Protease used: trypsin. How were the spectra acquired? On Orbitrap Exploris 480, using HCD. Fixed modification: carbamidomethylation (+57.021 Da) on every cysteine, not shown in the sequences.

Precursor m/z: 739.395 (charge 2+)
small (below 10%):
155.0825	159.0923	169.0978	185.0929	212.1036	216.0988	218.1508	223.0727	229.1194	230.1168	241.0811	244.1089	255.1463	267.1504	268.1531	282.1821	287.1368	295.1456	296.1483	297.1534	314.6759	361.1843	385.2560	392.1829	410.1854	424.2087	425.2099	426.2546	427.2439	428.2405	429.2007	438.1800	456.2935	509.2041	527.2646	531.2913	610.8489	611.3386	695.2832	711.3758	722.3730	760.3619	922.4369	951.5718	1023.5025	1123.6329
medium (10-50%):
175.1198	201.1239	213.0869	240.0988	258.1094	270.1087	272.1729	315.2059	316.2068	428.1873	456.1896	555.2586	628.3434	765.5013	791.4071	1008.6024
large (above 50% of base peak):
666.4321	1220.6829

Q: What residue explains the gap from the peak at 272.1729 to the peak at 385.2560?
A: Observed difference: 113.0831. Matching residue: leucine or isoleucine (L/I). Residue mass: 113.0841.

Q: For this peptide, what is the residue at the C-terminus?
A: Arginine [R].

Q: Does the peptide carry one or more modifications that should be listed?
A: Yes, the peptide carries deamidation on N4.

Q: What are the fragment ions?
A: y1+ = 175.1198, y2+ = 272.1729, y3+ = 385.2560, y4+ = 456.2935, y6+ = 666.4321, y7+ = 765.5013, y8+ = 951.5718, y9+ = 1008.6024, y10+ = 1123.6329, y11+ = 1220.6829, y11++ = 610.8489, b2+ = 258.1094, y2-NH3+ = 255.1463, b2-H2O+ = 240.0988, b2-NH3+ = 241.0811, b5-H2O+ = 509.2041, b6-H2O+ = 695.2832, a2+ = 230.1168, int PN[+0.9840]-CO = 185.0929, int PN[+0.9840] = 213.0869, int GW = 244.1089, int PN[+0.9840]G = 270.1087, int PIA = 282.1821, int PN[+0.9840]GW = 456.1896, int PN[+0.9840]GWV = 555.2586, W immonium = 159.0923

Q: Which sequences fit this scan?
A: EQPN[+0.9840]GWVPIALPR (0.99)

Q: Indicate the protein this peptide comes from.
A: Venom dipeptidyl peptidase 4 (100270778, A0A8R2R648), residues 1164 to 1176.

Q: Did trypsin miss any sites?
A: No, none.

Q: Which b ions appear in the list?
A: b2.